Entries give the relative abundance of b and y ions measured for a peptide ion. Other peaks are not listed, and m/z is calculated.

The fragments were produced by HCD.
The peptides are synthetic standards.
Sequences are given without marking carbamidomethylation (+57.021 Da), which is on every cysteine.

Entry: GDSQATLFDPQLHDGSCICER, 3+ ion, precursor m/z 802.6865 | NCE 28
<pre>
173.056 5.5 "b_2"
175.119 6.4 "y_1"
260.088 3.1 "b_3"
459.183 10.7 "b_5"
567.227 4.2 "y_9^2+"
623.769 3.5 "y_10^2+"
673.315 8.3 "b_7"
736.324 100.0 "y_12^2+"
793.838 25.9 "y_13^2+"
824.339 3.7 "y_6"
867.372 54.9 "y_14^2+"
881.360 8.9 "y_7"
923.914 32.3 "y_15^2+"
974.438 58.7 "y_16^2+"
996.387 8.4 "y_8"
1009.957 31.2 "y_17^2+"
1133.446 13.9 "y_9"
1471.642 4.2 "y_12"
</pre>

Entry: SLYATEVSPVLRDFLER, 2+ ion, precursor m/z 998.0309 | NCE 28
<pre>
175.119 50.2 "y_1"
201.123 2.5 "b_2"
364.187 12.3 "b_3"
435.224 4.6 "b_4"
564.314 100.0 "y_4"
572.827 4.3 "y_9^2+"
616.343 3.7 "y_10^2+"
665.314 7.5 "b_6"
665.878 38.1 "y_11^2+"
679.341 9.2 "y_5"
764.383 2.8 "b_7"
780.923 4.3 "y_13^2+"
816.441 7.8 "y_14^2+"
851.415 3.6 "b_8"
897.973 9.4 "y_15^2+"
1231.679 3.7 "y_10"
1431.748 44.4 "b_13"
1820.943 9.1 "b_16"
</pre>

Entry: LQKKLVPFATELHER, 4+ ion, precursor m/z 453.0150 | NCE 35
<pre>
175.119 28.9 "y_1"
221.114 28.4 "y_3^2+"
242.150 29.0 "b_2"
277.656 19.7 "y_4^2+"
304.162 32.9 "y_2"
306.216 6.6 "b_5^2+"
342.177 5.0 "y_5^2+"
355.750 10.9 "b_6^2+"
367.189 64.0 "y_9^3+"
370.245 3.1 "b_3"
392.701 36.8 "y_6^2+"
400.212 1.5 "y_10^3+"
404.276 1.0 "b_7^2+"
428.220 46.6 "y_7^2+"
441.220 74.8 "y_3"
477.810 1.7 "b_8^2+"
498.340 13.7 "b_4"
501.754 41.3 "y_8^2+"
513.329 1.2 "b_9^2+"
550.280 47.9 "y_9^2+"
554.305 62.6 "y_4"
599.814 2.3 "y_10^2+"
611.424 22.3 "b_5"
683.347 43.9 "y_5"
710.492 15.2 "b_6"
784.395 74.7 "y_6"
855.432 100.0 "y_7"
1002.500 48.4 "y_8"
1099.553 6.3 "y_9"
</pre>

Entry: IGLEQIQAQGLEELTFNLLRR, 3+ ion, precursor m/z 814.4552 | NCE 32
<pre>
171.113 21.7 "b_2"
175.119 9.2 "y_1"
284.197 16.1 "b_3"
331.220 0.3 "y_2"
409.753 0.8 "y_6^2+"
413.239 13.9 "b_4"
460.277 0.6 "y_7^2+"
516.819 2.4 "y_8^2+"
541.298 16.4 "b_5"
557.388 0.6 "y_4"
581.341 3.8 "y_9^2+"
645.862 2.6 "y_10^2+"
654.382 6.0 "b_6"
702.404 3.0 "y_11^2+"
730.915 23.1 "y_12^2+"
782.441 1.5 "b_7"
794.944 21.3 "y_13^2+"
830.462 58.8 "y_14^2+"
853.478 0.9 "b_8"
894.492 100.0 "y_15^2+"
919.547 0.6 "y_7"
951.034 64.8 "y_16^2+"
1015.063 43.7 "y_17^2+"
1032.631 1.2 "y_8"
1079.584 25.8 "y_18^2+"
1136.126 4.0 "y_19^2+"
1161.674 1.0 "y_9"
1164.637 16.0 "y_20^2+"
1290.716 0.5 "y_10"
</pre>

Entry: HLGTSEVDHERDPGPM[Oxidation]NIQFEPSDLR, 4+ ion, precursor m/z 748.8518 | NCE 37
<pre>
175.119 17.1 "y_1"
251.150 56.9 "b_2"
288.203 100.0 "y_2"
294.161 8.3 "y_5^2+"
308.172 3.1 "b_3"
403.230 2.9 "y_3"
409.219 2.4 "b_4"
459.544 5.6 "b_12^3+"
488.728 3.0 "b_9^2+"
490.262 5.9 "y_4"
491.895 2.9 "b_13^3+"
496.246 2.3 "y_8^2+"
496.251 2.3 "b_5"
510.903 10.0 "b_14^3+"
543.253 9.1 "b_15^3+"
553.249 3.4 "b_10^2+"
587.315 70.5 "y_5"
592.265 20.5 "b_16^3+"
625.294 7.2 "b_6"
630.280 17.3 "b_17^3+"
667.974 3.0 "b_18^3+"
688.813 19.3 "b_12^2+"
716.357 18.6 "y_6"
724.362 4.2 "b_7"
737.339 3.5 "b_13^2+"
765.850 34.7 "b_14^2+"
814.377 3.7 "b_15^2+"
839.389 16.5 "b_8"
863.426 51.5 "y_7"
887.894 6.9 "b_16^2+"
944.916 10.6 "b_17^2+"
976.448 3.6 "b_9"
991.484 36.9 "y_8"
1001.458 7.2 "b_18^2+"
1065.487 1.5 "b_19^2+"
1104.568 3.2 "y_9"
1218.611 4.3 "y_10"
1376.619 4.8 "b_12"
1530.693 1.3 "b_14"
</pre>

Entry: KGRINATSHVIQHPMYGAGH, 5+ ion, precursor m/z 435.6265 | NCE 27
<pre>
156.077 40.1 "y_1"
213.098 11.0 "y_2"
252.614 1.2 "y_5^2+"
284.135 4.1 "y_3"
322.514 7.6 "b_9^3+"
341.157 21.0 "y_4"
355.537 3.6 "b_10^3+"
366.660 100.0 "y_7^2+"
403.866 2.6 "y_11^3+"
414.738 4.4 "b_8^2+"
449.552 3.0 "y_12^3+"
481.604 27.4 "b_13^3+"
483.267 28.7 "b_9^2+"
499.219 7.3 "y_9^2+"
504.220 57.3 "y_5"
532.802 16.2 "b_10^2+"
535.925 2.0 "y_15^3+"
555.761 27.8 "y_10^2+"
589.344 16.6 "b_11^2+"
605.295 15.9 "y_11^2+"
630.997 6.1 "b_17^3+"
635.261 19.6 "y_6"
653.373 34.3 "b_12^2+"
721.902 3.2 "b_13^2+"
732.313 17.3 "y_7"
869.372 4.8 "y_8"
</pre>

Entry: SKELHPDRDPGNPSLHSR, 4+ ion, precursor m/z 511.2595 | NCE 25
<pre>
175.119 9.2 "y_1"
200.109 9.1 "y_3^2+"
216.134 20.3 "b_2"
298.164 8.4 "b_5^2+"
345.177 8.0 "b_3"
348.693 33.1 "y_6^2+"
399.210 28.2 "y_3"
449.553 15.0 "b_12^3+"
458.261 7.4 "b_4"
482.752 27.4 "y_9^2+"
483.239 46.4 "y_13^3+"
510.915 44.9 "b_14^3+"
528.926 34.3 "y_14^3+"
539.767 16.9 "b_9^2+"
540.265 7.4 "y_10^2+"
566.620 15.9 "y_15^3+"
595.320 13.5 "b_5"
599.326 8.1 "y_5"
609.635 100.0 "y_16^3+"
673.826 72.9 "b_12^2+"
724.355 33.5 "y_13^2+"
822.410 10.5 "b_15^2+"
</pre>

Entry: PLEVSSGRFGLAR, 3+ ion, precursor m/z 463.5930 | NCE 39
<pre>
175.119 54.0 "y_1"
211.144 26.3 "b_2"
246.156 4.8 "y_2"
340.187 10.7 "b_3"
359.240 2.1 "y_3"
360.219 2.0 "y_6^2+"
388.730 4.9 "y_7^2+"
416.262 10.1 "y_4"
432.246 6.5 "y_8^2+"
475.762 23.9 "y_9^2+"
525.296 60.3 "y_10^2+"
563.330 18.9 "y_5"
572.311 3.3 "b_11^2+"
589.817 100.0 "y_11^2+"
646.359 87.8 "y_12^2+"
950.517 2.1 "y_9"
</pre>

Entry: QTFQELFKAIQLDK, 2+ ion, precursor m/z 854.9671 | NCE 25
<pre>
147.113 47.7 "y_1"
230.114 24.6 "b_2"
262.140 48.6 "y_2"
375.224 47.7 "y_3"
377.182 25.7 "b_3"
503.282 67.7 "y_4"
505.241 20.3 "b_4"
616.366 32.4 "y_5"
634.283 25.0 "b_5"
666.880 8.8 "y_11^2+"
687.404 59.2 "y_6"
724.401 6.3 "b_12^2+"
740.414 100.0 "y_12^2+"
747.367 25.7 "b_6"
781.914 35.8 "b_13^2+"
790.938 41.5 "y_13^2+"
815.499 52.1 "y_7"
894.436 18.6 "b_7"
962.567 72.1 "y_8"
1075.651 55.0 "y_9"
1093.568 19.2 "b_9"
1204.694 46.6 "y_10"
1206.652 36.2 "b_10"
1332.752 24.4 "y_11"
1334.710 20.2 "b_11"
1479.821 24.1 "y_12"
1562.821 7.0 "b_13"
</pre>

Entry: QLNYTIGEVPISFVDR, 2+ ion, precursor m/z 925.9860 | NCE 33
<pre>
175.119 20.8 "y_1"
242.150 23.9 "b_2"
290.146 4.6 "y_2"
356.193 17.7 "b_3"
389.214 5.3 "y_3"
519.256 6.9 "b_4"
536.283 5.2 "y_4"
620.304 4.1 "b_5"
623.315 10.9 "y_5"
733.388 2.3 "b_6"
736.399 1.8 "y_6"
790.409 0.6 "b_7"
833.452 74.9 "y_7"
919.452 1.1 "b_8"
932.520 27.4 "y_8"
1018.520 1.4 "b_9"
1061.563 12.7 "y_9"
1118.584 100.0 "y_10"
1231.668 37.2 "y_11"
1315.689 1.6 "b_12"
1332.716 33.5 "y_12"
1495.779 13.4 "y_13"
1609.822 14.1 "y_14"
1722.906 0.7 "y_15"
</pre>

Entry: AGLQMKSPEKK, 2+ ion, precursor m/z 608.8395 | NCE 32
<pre>
129.066 9.6 "b_2"
147.113 100.0 "y_1"
242.150 70.2 "b_3"
275.208 86.7 "y_2"
370.208 41.6 "b_4"
488.268 29.1 "y_8^2+"
501.249 17.8 "b_5"
501.303 29.4 "y_4"
544.810 64.6 "y_9^2+"
573.321 40.4 "y_10^2+"
588.335 69.2 "y_5"
629.344 16.4 "b_6"
716.430 60.8 "y_6"
847.471 83.5 "y_7"
942.471 62.5 "b_9"
975.529 41.4 "y_8"
1070.566 19.0 "b_10"
</pre>

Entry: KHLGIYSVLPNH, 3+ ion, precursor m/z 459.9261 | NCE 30
<pre>
156.077 30.9 "y_1"
184.090 4.2 "y_3^2+"
218.637 0.5 "b_4^2+"
240.632 6.9 "y_4^2+"
266.161 4.7 "b_2"
270.120 12.1 "y_2"
275.179 1.8 "b_5^2+"
290.166 0.8 "y_5^2+"
333.682 0.3 "y_6^2+"
356.711 4.7 "b_6^2+"
367.172 100.0 "y_3"
379.245 4.6 "b_3"
400.227 8.9 "b_7^2+"
415.214 1.6 "y_7^2+"
436.267 10.1 "b_4"
449.761 5.0 "b_8^2+"
480.257 44.9 "y_4"
506.303 1.5 "b_9^2+"
549.351 19.7 "b_5"
579.325 10.4 "y_5"
625.338 0.4 "y_11^2+"
666.357 16.9 "y_6"
712.414 6.9 "b_6"
799.446 13.7 "b_7"
829.420 2.4 "y_7"
898.515 13.1 "b_8"
1011.599 0.9 "b_9"
</pre>

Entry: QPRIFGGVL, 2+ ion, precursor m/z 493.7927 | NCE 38
<pre>
132.102 100.0 "y_1"
226.119 1.1 "b_2"
231.170 10.4 "y_2"
378.711 5.1 "b_7^2+"
382.220 7.5 "b_3"
428.245 14.0 "b_8^2+"
495.304 3.4 "b_4"
642.372 3.6 "b_5"
699.394 7.2 "b_6"
756.415 97.9 "b_7"
761.467 4.4 "y_7"
855.484 15.5 "b_8"
858.520 6.4 "y_8"
</pre>

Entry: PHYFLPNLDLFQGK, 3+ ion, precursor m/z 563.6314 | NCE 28
<pre>
147.113 8.7 "y_1"
204.134 10.1 "y_2"
235.119 14.7 "b_2"
332.193 11.4 "y_3"
378.197 21.5 "b_6^2+"
435.219 23.0 "b_7^2+"
479.261 53.4 "y_4"
516.280 54.8 "y_9^2+"
545.251 44.0 "b_4"
549.274 14.4 "b_9^2+"
592.345 49.0 "y_5"
658.335 100.0 "b_5"
707.372 82.1 "y_6"
820.456 28.5 "y_7"
869.430 42.6 "b_7"
934.499 19.7 "y_8"
1031.552 8.3 "y_9"
</pre>